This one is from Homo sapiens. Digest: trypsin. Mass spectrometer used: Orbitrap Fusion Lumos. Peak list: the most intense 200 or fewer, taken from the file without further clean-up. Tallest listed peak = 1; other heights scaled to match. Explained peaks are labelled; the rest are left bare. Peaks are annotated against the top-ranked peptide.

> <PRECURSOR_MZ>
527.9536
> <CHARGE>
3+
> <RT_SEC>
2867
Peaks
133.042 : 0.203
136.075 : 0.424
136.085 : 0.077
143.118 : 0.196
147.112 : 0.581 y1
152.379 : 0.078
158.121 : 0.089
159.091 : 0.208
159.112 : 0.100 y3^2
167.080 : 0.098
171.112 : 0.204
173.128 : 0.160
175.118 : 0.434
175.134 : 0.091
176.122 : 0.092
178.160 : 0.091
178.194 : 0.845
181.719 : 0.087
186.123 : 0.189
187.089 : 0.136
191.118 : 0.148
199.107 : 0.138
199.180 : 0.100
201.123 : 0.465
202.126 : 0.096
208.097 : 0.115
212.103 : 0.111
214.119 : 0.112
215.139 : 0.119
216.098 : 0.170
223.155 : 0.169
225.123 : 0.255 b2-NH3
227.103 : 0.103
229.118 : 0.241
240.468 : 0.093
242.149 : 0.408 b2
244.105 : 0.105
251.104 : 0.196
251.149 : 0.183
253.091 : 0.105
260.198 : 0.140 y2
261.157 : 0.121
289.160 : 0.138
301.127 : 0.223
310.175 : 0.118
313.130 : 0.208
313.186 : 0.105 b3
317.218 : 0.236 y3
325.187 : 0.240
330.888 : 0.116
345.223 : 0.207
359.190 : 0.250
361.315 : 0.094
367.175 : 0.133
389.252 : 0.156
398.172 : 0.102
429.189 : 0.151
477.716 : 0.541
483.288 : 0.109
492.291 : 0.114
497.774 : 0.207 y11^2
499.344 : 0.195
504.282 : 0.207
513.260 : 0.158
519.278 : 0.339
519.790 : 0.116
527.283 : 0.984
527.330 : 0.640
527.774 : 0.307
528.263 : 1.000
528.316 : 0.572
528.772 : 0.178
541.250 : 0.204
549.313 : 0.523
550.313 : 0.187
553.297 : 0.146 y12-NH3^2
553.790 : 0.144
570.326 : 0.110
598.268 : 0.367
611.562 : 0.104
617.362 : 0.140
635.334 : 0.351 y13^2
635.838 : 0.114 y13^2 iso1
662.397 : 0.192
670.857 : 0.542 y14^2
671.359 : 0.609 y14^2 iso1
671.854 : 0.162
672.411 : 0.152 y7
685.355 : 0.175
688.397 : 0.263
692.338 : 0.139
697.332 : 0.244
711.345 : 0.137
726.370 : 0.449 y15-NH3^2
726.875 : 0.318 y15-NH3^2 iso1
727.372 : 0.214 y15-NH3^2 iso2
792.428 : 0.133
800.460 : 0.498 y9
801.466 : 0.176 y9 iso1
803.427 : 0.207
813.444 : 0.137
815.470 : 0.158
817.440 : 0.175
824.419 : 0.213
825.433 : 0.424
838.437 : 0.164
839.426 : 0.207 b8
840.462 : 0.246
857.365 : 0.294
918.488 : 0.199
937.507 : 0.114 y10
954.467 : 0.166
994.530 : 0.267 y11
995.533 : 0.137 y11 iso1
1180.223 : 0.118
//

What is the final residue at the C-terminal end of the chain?
Lysine, K.

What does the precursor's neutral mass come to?
The m/z less the proton mass (1.00728), all multiplied by 3, is 1580.839 Da.

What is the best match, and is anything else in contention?
LQAFQGHGAGNLAGLK
P(correct): 99%
Next best: none

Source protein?
Amino acid transporter heavy chain SLC3A2 (SLC3A2, P08195), residues 230 to 245.